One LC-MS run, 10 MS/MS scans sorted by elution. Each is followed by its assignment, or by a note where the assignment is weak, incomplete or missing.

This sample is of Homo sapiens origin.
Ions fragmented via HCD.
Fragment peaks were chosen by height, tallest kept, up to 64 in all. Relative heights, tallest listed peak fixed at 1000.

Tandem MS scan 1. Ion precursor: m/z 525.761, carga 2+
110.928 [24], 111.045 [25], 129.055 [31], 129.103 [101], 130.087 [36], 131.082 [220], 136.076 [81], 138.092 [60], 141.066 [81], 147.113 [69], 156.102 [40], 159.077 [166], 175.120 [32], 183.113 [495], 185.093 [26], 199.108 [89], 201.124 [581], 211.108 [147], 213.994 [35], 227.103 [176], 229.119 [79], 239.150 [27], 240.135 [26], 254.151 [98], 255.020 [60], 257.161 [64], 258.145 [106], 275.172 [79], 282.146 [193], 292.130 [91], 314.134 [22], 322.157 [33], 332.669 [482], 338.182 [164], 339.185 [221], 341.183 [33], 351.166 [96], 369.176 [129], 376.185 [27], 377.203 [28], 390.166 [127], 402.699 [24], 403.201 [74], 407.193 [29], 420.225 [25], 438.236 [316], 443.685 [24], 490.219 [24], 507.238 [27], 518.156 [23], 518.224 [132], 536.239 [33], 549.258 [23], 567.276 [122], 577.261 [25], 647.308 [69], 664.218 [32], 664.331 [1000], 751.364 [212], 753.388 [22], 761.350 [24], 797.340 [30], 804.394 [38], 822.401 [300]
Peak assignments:
147.113  y_1 +K
275.172  y_2 +Q
438.236  y_3 +Y
567.276  y_4 +E
664.331  y_5 +P
332.669  y_5++
751.364  y_6 +S
376.185  y_6++
822.401  y_7 +A
229.119  b_2 +EV
129.103  y_1-H2O
130.087  y_1-NH3
257.161  y_2-H2O
258.145  y_2-NH3
420.225  y_3-H2O
647.308  y_5-NH3
804.394  y_7-H2O
402.699  y_7-H2O++
211.108  b_2-H2O
282.146  b_3-H2O
369.176  b_4-H2O
201.124  a_2
131.082  internal-AS-CO
141.066  internal-AS-H2O
159.077  internal-AS
185.093  internal-SP
199.108  internal-PE-CO
227.103  internal-PE
292.130  internal-YQ
314.134  internal-SPE
390.166  internal-PEY
518.224  internal-PEYQ
136.076  immonium Y
Interpretation: EVASPEYQK
How sure: near certain, 99%
Alternative assignments: none in contention
Monoisotopic mass: 1049.5029 Da

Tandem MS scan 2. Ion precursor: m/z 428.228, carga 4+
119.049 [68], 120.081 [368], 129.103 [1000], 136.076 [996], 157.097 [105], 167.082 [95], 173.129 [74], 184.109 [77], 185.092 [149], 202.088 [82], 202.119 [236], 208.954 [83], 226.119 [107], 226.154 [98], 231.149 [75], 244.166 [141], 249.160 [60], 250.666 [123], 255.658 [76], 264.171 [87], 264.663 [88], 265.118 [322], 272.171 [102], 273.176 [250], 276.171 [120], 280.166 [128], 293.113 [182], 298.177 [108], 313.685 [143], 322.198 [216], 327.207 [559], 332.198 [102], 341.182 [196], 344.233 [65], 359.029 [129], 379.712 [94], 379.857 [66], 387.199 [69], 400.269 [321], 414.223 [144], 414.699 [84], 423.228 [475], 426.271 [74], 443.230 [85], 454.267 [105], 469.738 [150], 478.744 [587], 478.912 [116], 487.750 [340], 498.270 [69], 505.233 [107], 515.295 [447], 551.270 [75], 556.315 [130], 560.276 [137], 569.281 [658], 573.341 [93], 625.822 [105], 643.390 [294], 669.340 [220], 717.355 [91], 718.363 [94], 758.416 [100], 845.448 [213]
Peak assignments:
244.166  y_2 +PK
400.269  y_3 +R
515.295  y_4 +D
643.390  y_5 +K
322.198  y_5++
758.416  y_6 +D
379.712  y_6++
845.448  y_7 +S
423.228  y_7++
487.750  y_8++ +E
569.281  y_9++ +Y
379.857  y_9+++
625.822  y_10++ +L
669.340  y_11++ +S
478.912  y_12+++ +P
276.171  b_2 +FK
573.341  b_5 +PSL
129.103  y_1-H2O
226.154  y_2-H2O
498.270  y_4-NH3
313.685  y_5-NH3++
414.223  y_7-H2O++
478.744  y_8-H2O++
560.276  y_9-H2O++
443.230  b_4-NH3
556.315  b_5-NH3
157.097  internal-PS-CO
167.082  internal-PS-H2O
185.092  internal-PS
265.118  internal-YE-CO
280.166  internal-PSL-H2O
293.113  internal-YE
298.177  internal-PSL
426.271  internal-KPSL
120.081  immonium F
136.076  immonium Y
Interpretation: FKPSLYESDKDRPK
How sure: near certain, 99%
Alternative assignments: none in contention
Monoisotopic mass: 1708.8784 Da

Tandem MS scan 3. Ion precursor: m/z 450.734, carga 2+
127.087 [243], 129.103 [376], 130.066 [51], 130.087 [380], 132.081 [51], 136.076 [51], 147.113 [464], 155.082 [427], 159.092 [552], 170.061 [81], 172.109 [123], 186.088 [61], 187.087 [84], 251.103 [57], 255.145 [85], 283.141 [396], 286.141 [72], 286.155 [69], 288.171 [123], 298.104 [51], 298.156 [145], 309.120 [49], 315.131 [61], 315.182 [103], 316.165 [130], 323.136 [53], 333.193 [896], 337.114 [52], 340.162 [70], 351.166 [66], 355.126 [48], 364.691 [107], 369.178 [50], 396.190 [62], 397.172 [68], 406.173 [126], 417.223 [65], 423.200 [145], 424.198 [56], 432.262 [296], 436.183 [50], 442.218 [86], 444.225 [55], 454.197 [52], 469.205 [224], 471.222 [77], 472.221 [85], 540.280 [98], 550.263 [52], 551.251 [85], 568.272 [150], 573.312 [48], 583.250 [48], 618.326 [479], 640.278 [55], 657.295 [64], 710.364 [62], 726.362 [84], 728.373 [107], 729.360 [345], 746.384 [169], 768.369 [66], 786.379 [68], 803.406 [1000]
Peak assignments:
147.113  y_1 +K
333.193  y_2 +W
432.262  y_3 +V
618.326  y_5 +GE
746.384  y_6 +Q
803.406  y_7 +G
155.082  b_2 +PG
283.141  b_3 +Q
340.162  b_4 +G
469.205  b_5 +E
568.272  b_6 +V
129.103  y_1-H2O
130.087  y_1-NH3
315.182  y_2-H2O
316.165  y_2-NH3
728.373  y_6-H2O
729.360  y_6-NH3
364.691  y_6-H2O++
786.379  y_7-NH3
323.136  b_4-NH3
550.263  b_6-H2O
551.251  b_6-NH3
127.087  a_2
255.145  a_3
540.280  a_6
442.218  precursor-NH3++
186.088  internal-GQ
286.141  internal-GEV
286.155  internal-VW
315.131  internal-QGE
472.221  internal-GEVW
159.092  immonium W
Interpretation: PGQGEVWK
How sure: near certain, 99%
Alternative assignments: none in contention
Monoisotopic mass: 899.4501 Da

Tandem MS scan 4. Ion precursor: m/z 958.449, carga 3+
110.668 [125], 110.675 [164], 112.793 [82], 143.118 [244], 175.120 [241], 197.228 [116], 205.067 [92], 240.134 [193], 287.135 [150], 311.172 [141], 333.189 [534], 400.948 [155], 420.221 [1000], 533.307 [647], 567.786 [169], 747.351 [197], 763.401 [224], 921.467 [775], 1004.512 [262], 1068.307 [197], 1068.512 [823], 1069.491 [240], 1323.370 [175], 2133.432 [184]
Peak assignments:
175.120  y_1 +R
333.189  y_3 +SA
420.221  y_4 +S
533.307  y_5 +I
763.401  y_7 +TE
921.467  y_9 +GT
1068.512  y_10 +M(+15.99)
240.134  b_3-H2O
311.172  b_4-H2O
143.118  a_2
287.135  internal-SAQ
Interpretation: AVSAQITSSDAMSSQQNVM(+15.99)GTTEISSAR
How sure: very likely, 90%
Alternative assignments: none in contention
Monoisotopic mass: 2872.3179 Da

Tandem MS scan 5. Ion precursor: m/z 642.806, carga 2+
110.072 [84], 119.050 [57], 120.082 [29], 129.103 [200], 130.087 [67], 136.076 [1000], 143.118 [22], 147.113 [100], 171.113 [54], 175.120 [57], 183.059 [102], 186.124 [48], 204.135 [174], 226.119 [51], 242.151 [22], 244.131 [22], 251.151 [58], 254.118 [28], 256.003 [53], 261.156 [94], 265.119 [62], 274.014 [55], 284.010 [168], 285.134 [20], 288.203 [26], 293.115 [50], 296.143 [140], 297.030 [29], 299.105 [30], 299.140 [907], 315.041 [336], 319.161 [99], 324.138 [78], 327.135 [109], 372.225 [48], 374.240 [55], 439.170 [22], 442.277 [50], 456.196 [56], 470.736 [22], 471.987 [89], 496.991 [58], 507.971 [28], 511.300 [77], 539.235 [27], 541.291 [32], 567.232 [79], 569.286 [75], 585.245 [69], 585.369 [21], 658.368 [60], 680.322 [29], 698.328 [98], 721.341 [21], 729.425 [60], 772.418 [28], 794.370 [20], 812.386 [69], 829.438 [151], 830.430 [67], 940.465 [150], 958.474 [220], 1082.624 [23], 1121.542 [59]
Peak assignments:
147.113  y_1 +K
261.156  y_2 +N
374.240  y_3 +L
511.300  y_4 +H
658.368  y_5 +F
772.418  y_6 +N
829.438  y_7 +G
958.474  y_8 +E
1121.542  y_9 +Y
327.135  b_2 +YY
129.103  y_1-H2O
130.087  y_1-NH3
244.131  y_2-NH3
940.465  y_8-H2O
470.736  y_8-H2O++
299.140  a_2
251.151  internal-HL
265.119  internal-YE-CO
285.134  internal-FH
293.115  internal-YE
110.072  immonium H
120.082  immonium F
136.076  immonium Y
Interpretation: YYEGNFHLNK
How sure: near certain, 99%
Alternative assignments: none in contention
Monoisotopic mass: 1283.5935 Da

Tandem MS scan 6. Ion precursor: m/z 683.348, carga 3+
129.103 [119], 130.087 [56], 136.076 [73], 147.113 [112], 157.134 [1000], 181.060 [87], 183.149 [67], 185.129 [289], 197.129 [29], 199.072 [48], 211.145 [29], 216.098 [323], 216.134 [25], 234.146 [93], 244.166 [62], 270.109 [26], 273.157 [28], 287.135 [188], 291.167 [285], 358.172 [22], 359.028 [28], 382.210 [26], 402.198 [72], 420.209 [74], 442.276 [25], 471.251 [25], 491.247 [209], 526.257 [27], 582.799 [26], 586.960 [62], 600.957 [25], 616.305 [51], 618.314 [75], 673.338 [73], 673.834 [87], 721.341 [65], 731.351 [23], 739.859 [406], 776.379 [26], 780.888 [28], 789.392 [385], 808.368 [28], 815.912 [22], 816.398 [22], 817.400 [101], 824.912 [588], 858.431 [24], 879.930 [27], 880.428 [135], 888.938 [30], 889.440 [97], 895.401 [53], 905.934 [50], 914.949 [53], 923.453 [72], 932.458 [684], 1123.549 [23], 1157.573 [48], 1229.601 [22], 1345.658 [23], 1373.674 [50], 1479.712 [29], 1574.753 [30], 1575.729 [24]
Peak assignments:
895.401  y_8
526.257  y_9++ +R
582.799  y_10++ +L
618.314  y_11++ +A
739.859  y_13++ +DQ
789.392  y_14++ +V
824.912  y_15++ +A
888.938  y_16++ +Q
932.458  y_17++ +S
185.129  b_2 +AI
471.251  b_5 +SQA
1345.658  y_12-H2O
673.338  y_12-H2O++
673.834  y_12-NH3++
731.351  y_13-NH3++
780.888  y_14-NH3++
815.912  y_15-H2O++
816.398  y_15-NH3++
879.930  y_16-H2O++
880.428  y_16-NH3++
923.453  y_17-H2O++
382.210  b_4-H2O
157.134  a_2
244.166  a_3
183.149  internal-LP-CO
211.145  internal-LP
216.098  internal-SQ
287.135  internal-SQA
136.076  immonium Y
Interpretation: AISQAVDQALRGM(+15.99)SDLPPY
How sure: very likely, 85%
Alternative assignments: none in contention
Monoisotopic mass: 2047.0044 Da

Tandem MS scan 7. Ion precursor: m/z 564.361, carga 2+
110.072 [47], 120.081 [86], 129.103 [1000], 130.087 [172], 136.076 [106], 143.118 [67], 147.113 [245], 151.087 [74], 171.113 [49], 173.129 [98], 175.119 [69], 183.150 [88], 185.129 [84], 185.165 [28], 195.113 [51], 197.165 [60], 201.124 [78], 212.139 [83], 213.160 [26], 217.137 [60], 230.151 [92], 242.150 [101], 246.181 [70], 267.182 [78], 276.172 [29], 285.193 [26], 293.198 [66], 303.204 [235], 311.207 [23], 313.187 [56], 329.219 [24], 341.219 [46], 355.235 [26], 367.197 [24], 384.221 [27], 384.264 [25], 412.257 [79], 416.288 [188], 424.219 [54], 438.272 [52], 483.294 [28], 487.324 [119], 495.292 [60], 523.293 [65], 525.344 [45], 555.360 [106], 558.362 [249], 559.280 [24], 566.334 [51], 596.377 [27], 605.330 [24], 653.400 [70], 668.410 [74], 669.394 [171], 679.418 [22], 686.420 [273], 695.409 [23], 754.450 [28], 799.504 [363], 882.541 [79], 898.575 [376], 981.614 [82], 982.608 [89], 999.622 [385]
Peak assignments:
147.113  y_1 +K
246.181  y_2 +V
303.204  y_3 +G
416.288  y_4 +L
487.324  y_5 +A
558.362  y_6 +A
686.420  y_7 +Q
799.504  y_8 +L
898.575  y_9 +V
999.622  y_10 +T
230.151  b_2 +KT
329.219  b_3 +V
882.541  b_9
981.614  b_10 +V
129.103  y_1-H2O
130.087  y_1-NH3
285.193  y_3-H2O
669.394  y_7-NH3
212.139  b_2-H2O
311.207  b_3-H2O
695.409  b_7-NH3
555.360  precursor-H2O++
143.118  internal-LG-CO
171.113  internal-LG
173.129  internal-TV-CO
185.129  internal-AL
185.165  internal-VL-CO
201.124  internal-TV
213.160  internal-VL
242.150  internal-LQ
313.187  internal-LQA
341.219  internal-VLQ
412.257  internal-VLQA
Interpretation: KTVLQAALGVK
How sure: near certain, 99%
Alternative assignments: none in contention
Monoisotopic mass: 1126.7074 Da

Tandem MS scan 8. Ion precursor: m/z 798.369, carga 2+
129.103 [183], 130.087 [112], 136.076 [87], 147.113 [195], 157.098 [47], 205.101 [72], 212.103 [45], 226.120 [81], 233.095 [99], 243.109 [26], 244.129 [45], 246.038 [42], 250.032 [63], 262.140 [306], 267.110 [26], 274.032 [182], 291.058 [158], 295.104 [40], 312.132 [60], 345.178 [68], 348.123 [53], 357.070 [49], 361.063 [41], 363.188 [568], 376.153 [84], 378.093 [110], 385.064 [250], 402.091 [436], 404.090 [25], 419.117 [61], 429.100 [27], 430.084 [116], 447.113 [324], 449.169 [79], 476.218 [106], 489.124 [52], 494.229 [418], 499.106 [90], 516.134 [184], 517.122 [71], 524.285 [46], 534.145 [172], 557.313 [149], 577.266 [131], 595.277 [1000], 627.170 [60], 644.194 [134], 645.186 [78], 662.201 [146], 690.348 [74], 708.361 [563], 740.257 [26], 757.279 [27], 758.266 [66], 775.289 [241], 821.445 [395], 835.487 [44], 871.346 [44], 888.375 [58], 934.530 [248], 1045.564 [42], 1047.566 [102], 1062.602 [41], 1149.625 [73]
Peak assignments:
147.113  y_1 +K
262.140  y_2 +D
363.188  y_3 +T
494.229  y_4 +M
595.277  y_5 +T
708.361  y_6 +I
821.445  y_7 +L
934.530  y_8 +L
1149.625  y_10 +SQ
129.103  y_1-H2O
130.087  y_1-NH3
244.129  y_2-H2O
345.178  y_3-H2O
476.218  y_4-H2O
577.266  y_5-H2O
690.348  y_6-H2O
1045.564  y_9-NH3
205.101  internal-TM-CO
233.095  internal-TM
348.123  internal-MTD
449.169  internal-TMTD
Interpretation: (+43.01)-NQ(+0.98)C(+57.02)SQLLITMTDK
How sure: toss-up, 50%
Alternative assignments: (+43.01)-N(+0.98)QC(+57.02)SQLLITMTDK (toss-up, 40%)

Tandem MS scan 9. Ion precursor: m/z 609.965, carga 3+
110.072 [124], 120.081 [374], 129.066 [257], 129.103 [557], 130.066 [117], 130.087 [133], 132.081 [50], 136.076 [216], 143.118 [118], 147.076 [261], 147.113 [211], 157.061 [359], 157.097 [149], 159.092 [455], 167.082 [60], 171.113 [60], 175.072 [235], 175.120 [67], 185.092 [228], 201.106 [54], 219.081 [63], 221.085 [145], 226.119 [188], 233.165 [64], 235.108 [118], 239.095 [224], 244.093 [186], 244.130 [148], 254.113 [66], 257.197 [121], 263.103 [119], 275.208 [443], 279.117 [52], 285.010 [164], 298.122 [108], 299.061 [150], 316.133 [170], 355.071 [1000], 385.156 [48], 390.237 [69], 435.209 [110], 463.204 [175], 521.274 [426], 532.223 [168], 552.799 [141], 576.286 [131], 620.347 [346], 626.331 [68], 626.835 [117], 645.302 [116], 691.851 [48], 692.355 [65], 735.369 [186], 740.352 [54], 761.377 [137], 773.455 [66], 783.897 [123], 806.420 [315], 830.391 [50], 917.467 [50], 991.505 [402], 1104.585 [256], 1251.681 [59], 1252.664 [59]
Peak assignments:
147.113  y_1 +K
275.208  y_2 +K
390.237  y_3 +D
521.274  y_4 +M
620.347  y_5 +V
806.420  y_6 +W
991.505  y_8 +GQ
1104.585  y_9 +I
552.799  y_9++
626.331  y_10++ +F
691.851  y_11++ +M
735.369  y_12++ +S
783.897  y_13++ +P
175.072  b_2 +SS
129.103  y_1-H2O
130.087  y_1-NH3
257.197  y_2-H2O
917.467  y_7-NH3
157.061  b_2-H2O
244.093  b_3-H2O
147.076  a_2
143.118  internal-IG-CO
157.097  internal-SP-CO
167.082  internal-SP-H2O
171.113  internal-IG
185.092  internal-SP
219.081  internal-SM
244.130  internal-DK
279.117  internal-MF
298.122  internal-PSM-H2O
316.133  internal-PSM
463.204  internal-PSMF
532.223  internal-WVMD
576.286  internal-PSMFI
120.081  immonium F
159.092  immonium W
692.355  y_11++ isotope
Interpretation: SSSPSMFIGQWVMDKK
How sure: near certain, 99%
Alternative assignments: none in contention
Monoisotopic mass: 1826.8695 Da

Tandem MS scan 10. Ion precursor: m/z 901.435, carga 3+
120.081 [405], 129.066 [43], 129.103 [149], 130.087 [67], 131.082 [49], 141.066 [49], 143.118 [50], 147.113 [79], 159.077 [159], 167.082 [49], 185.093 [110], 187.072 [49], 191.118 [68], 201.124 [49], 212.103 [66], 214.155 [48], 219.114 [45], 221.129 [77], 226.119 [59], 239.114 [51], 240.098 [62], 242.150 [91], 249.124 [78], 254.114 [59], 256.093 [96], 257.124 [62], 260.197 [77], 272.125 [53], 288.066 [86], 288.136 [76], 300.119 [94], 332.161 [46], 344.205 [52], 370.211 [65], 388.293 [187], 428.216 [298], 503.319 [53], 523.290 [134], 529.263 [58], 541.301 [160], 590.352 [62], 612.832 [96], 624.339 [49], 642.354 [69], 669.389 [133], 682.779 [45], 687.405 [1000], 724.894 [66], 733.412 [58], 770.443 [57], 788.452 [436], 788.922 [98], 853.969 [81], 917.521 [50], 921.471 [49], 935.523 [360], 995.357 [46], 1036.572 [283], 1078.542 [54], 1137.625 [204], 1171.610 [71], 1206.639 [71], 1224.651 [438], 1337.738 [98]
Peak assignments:
147.113  y_1 +K
260.197  y_2 +L
388.293  y_3 +K
503.319  y_4 +D
590.352  y_5 +S
687.405  y_6 +P
344.205  y_6++
788.452  y_7 +T
935.523  y_8 +F
1036.572  y_9 +T
1137.625  y_10 +T
1224.651  y_11 +S
612.832  y_11++
1337.738  y_12 +I
853.969  y_15++ +LQQ
129.103  y_1-H2O
130.087  y_1-NH3
669.389  y_6-H2O
770.443  y_7-H2O
917.521  y_8-H2O
1206.639  y_11-H2O
724.894  y_13-NH3++
788.922  y_14-NH3++
131.082  internal-AS-CO
141.066  internal-AS-H2O
159.077  internal-AS
167.082  internal-PS-H2O
185.093  internal-PS
191.118  internal-FA-CO
201.124  internal-IS
214.155  internal-LQ-CO
219.114  internal-FA
221.129  internal-TF-CO
242.150  internal-LQ
249.124  internal-TF
257.124  internal-QQ
300.119  internal-PSD
370.211  internal-LQQ
428.216  internal-PSDK
541.301  internal-PSDKL
120.081  immonium F
Interpretation: AC(+57.02)FASAVEC(+57.02)LQQISTTFTPSDKLK
How sure: very likely, 90%
Alternative assignments: none in contention
Monoisotopic mass: 2701.3091 Da